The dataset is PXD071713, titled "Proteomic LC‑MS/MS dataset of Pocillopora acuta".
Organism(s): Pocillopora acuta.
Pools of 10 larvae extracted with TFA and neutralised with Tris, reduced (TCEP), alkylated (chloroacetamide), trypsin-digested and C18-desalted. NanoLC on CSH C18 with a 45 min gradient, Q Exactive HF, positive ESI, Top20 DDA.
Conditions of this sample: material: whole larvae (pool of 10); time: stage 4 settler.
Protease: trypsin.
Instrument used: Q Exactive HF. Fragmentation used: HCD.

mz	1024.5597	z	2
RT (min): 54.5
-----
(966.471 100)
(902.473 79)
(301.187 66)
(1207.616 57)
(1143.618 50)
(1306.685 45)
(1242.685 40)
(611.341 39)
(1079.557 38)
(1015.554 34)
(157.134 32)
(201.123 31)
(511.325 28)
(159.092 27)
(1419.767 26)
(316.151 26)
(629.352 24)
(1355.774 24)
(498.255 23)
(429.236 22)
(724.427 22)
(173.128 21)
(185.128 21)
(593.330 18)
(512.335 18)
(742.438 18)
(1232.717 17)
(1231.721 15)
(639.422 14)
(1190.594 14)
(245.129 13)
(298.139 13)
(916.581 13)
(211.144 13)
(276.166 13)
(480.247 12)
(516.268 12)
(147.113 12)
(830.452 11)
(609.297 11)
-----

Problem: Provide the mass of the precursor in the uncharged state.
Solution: The m/z less the proton mass (1.00728), all multiplied by 2, is 2047.105 Da.

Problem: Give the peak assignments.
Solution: a2 at 173.128 | b2 at 201.123 | internal-IP at 211.144 | y2 at 276.166 | internal-IDS-H2O at 298.139 | internal-IDS at 316.151 | b4 at 429.236 | b5-H2O at 498.255 | b5 at 516.268 | y5 at 609.297 | b6-H2O at 611.341 | b6 at 629.352 | b7-H2O at 724.427 | b7 at 742.438 | y8-CH4SO at 902.473 | y8 at 966.471 | prec-H2O(2+) at 1015.554 | y9 at 1079.557 | y10-CH4SO at 1143.618 | y10-NH3 at 1190.594 | y10 at 1207.616 | y11-CH4SO at 1242.685 | y11 at 1306.685 | y12-CH4SO at 1355.774 | y12 at 1419.767

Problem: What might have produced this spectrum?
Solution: TVIDSLLVQIPLM[+15.9949]FGETR
How sure: 98%
Alternatives: none

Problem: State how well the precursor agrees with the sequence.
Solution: The computed m/z is 1024.5585; the error is therefore +1.2 ppm.